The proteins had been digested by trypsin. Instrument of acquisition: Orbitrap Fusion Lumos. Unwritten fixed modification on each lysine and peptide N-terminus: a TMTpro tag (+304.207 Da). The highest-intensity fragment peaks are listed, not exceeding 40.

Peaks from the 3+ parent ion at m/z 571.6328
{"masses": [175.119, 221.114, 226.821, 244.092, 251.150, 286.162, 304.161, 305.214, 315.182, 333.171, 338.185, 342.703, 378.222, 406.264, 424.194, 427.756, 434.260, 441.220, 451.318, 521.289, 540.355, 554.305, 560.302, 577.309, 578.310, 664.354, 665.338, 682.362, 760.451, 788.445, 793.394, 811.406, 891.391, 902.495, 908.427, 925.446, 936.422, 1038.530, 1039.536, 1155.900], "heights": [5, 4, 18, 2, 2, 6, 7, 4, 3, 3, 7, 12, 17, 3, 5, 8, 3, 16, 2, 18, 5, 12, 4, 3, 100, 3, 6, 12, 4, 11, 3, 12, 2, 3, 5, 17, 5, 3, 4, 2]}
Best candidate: TN(deam)GPLNEQLHER
Match probability: 99%
Modified residues: deamidation on N2
Chemical formula: C66[13C]7H118N20[15N]2O25
Theoretical neutral mass: 1711.8814 Da
Share of listed intensity explained: 74%
Cleavages seen: 11 of 11
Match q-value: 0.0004
Order not shown by the fragments: none
Peak labels:
- 175.119: y(1)
- 304.161: y(2)
- 441.220: y(3)
- 221.114: y(3)++
- 554.305: y(4)
- 682.362: y(5)
- 811.406: y(6)
- 925.446: y(7)
- 1038.530: y(8)
- 406.264: b(1)
- 521.289: b(2)
- 578.310: b(3)
- 788.445: b(5)
- 902.495: b(6)
- 424.194: y(3)-NH3
- 664.354: y(5)-H2O
- 665.338: y(5)-NH3
- 333.171: y(5)-NH3++
- 793.394: y(6)-H2O
- 908.427: y(7)-NH3
- 560.302: b(3)-H2O
- 760.451: a(5)
- 244.092: int(NE)
- 251.150: int(LH)
- 305.214: cleaved tag
- 1039.536: y(8) isotope